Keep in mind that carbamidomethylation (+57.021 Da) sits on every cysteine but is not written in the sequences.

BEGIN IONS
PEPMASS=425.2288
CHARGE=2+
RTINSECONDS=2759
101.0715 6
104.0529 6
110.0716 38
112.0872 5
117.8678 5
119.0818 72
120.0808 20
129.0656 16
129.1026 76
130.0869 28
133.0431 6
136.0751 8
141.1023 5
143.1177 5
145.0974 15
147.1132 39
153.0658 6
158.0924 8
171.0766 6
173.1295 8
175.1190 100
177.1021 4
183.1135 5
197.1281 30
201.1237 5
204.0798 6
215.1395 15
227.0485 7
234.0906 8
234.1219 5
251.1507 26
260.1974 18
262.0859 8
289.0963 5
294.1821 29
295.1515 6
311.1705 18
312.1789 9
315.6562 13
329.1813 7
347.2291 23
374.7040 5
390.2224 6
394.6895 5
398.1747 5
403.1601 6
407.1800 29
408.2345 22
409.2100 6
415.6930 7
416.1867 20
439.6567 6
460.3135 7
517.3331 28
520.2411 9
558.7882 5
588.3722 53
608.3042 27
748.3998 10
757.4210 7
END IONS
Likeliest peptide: TCAGLSLK
Confidence in the match: about even, 50%
Other candidates: TCAGISLK, about even, 50%
The I/L forms fit the peaks equally well.
Measured neutral mass: 848.443 Da
Peak identities, taking the likeliest candidate:
ion	m/z
y(1)-H2O+	129.1026
y(1)-NH3+	130.0869
Imm-C(cam)	133.0431
y(1)+	147.1132
a(2)+	234.0906
y(2)+	260.1974
b(2)+	262.0859
CAG internal	289.0963
AGLS internal	329.1813
y(3)+	347.2291
y(7)++	374.7040
y(4)+	460.3135
y(5)+	517.3331
y(6)+	588.3722
y(7)+	748.3998

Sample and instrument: The digesting enzyme was trypsin. Source instrument: Q Exactive.